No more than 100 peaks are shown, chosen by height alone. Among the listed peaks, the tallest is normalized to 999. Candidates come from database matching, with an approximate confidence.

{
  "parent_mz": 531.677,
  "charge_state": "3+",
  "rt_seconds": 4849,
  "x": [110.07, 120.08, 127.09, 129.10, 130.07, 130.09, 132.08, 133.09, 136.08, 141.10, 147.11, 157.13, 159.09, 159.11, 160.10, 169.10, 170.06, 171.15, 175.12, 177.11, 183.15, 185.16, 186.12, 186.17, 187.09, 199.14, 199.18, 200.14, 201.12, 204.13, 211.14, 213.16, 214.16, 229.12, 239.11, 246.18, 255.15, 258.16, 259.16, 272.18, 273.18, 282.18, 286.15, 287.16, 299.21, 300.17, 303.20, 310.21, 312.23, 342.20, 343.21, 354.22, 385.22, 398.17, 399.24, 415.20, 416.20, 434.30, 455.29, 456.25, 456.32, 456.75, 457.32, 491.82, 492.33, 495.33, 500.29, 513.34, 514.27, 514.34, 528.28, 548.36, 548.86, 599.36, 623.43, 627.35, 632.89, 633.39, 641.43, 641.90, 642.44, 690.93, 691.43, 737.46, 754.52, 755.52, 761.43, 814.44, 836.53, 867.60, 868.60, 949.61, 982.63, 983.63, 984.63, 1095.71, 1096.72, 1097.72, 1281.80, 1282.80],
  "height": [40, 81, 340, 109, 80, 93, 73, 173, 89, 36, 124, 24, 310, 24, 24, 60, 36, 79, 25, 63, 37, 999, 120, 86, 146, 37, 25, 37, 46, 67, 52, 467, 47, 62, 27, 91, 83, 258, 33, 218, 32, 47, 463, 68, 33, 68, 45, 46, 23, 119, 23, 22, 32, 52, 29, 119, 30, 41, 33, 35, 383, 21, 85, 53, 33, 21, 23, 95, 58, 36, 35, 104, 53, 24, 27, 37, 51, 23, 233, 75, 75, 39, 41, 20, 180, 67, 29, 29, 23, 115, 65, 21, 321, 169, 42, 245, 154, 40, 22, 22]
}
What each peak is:
147.11  y1
246.18  y2
456.32  y4
641.43  y5
754.52  y6
867.60  y7
434.30  y7(2+)
982.63  y8
491.82  y8(2+)
1095.71  y9
548.36  y9(2+)
1281.80  y10
690.93  y11(2+)
213.16  b2
312.23  b3
129.10  y1-18
130.09  y1-17
632.89  y10-17(2+)
185.16  a2
171.15  int(VV-28)
183.15  int(PI-28)
199.14  int(VV)
201.12  int(LD-28)
211.14  int(PI)
229.12  int(LD)
258.16  int(VW-28)
272.18  int(WL-28)
286.15  int(VW)
299.21  int(LK[Carbamidomethyl])
300.17  int(WL)
310.21  int(PIV)
342.20  int(LDL)
385.22  int(VVW)
399.24  int(VWL)
415.20  int(WLD)
455.29  int(LDLL)
495.33  int(K[Carbamidomethyl]PIV)
514.27  int(VWLD)
528.28  int(WLDL)
159.09  W immonium
160.10  W immonium iso1
186.17  a2 iso1
214.16  b2 iso1
259.16  int(VW-28) iso1
273.18  int(WL-28) iso1
287.16  int(VW) iso1
343.21  int(LDL) iso1
416.20  int(WLD) iso1
457.32  y4 iso1
492.33  y8(2+) iso1
548.86  y9(2+) iso1
633.39  y10-17(2+) iso1
642.44  y5 iso1
691.43  y11(2+) iso1
755.52  y6 iso1
868.60  y7 iso1
983.63  y8 iso1
984.63  y8 iso2
1096.72  y9 iso1
1097.72  y9 iso2
1282.80  y10 iso1
Peptide call: IVVWLDLLK[Carbamidomethyl]PIVK - leaning, 75%; none of these - doubtful, 25%
Neutral mass: 1592.009 Da

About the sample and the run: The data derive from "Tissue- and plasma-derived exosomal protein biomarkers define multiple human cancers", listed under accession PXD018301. Species in the dataset: Homo sapiens and Mus musculus. Sample conditions: strain: 4T1 (breast cancer cell line); material: exosomes from cell culture supernatant; extract: sequential ultracentrifugation, tryptic digest. For digestion, trypsin was used. Spectra were acquired by HCD fragmentation.